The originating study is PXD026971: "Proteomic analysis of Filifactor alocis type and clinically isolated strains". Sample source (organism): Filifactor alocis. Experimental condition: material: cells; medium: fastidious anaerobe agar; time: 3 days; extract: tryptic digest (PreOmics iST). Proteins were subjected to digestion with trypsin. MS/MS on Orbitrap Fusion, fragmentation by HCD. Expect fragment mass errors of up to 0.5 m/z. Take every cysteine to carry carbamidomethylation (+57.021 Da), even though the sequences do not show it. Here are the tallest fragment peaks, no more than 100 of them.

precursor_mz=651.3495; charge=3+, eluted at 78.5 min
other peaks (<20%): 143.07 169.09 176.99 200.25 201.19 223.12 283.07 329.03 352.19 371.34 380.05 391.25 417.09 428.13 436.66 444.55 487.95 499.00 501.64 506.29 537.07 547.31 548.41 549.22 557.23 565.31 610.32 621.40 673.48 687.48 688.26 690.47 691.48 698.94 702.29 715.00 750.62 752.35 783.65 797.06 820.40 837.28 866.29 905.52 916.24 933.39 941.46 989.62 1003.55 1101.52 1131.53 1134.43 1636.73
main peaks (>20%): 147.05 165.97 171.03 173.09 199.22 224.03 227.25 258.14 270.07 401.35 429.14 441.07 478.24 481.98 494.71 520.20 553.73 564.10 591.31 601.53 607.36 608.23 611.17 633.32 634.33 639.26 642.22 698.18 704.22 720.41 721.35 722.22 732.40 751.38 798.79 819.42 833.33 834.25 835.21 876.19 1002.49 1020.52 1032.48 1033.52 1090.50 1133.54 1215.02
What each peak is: 147.05 y(1), 391.25 y(3), 520.20 y(4), 633.32 y(5), 732.40 y(6), 833.33 y(7), 1133.54 y(11), 673.48 y(13)++, 607.36 b(5), 720.41 b(6), 819.42 b(7), 1020.52 b(10), 611.17 b(12)++, 258.14 y(2)-H2O, 352.19 a(3), 1002.49 b(10)-H2O or y(9)-NH3, 634.33 y(5) iso1, 834.25 y(7) iso1, 1134.43 y(11) iso1
Peptide call: ELHINIVGGSVTVLEDEK (very high)
PTMs: none | Calculated mass: 1951.0262 Da | Mass error: +0.2 ppm | Cleavages seen: 10 of 17 | Protein match: Hydrolase, carbon-nitrogen family (HMPREF0389_00106, D6GRA1) | Residues: 74-91 | Species: Filifactor alocis | Observed mass: 1951.027 Da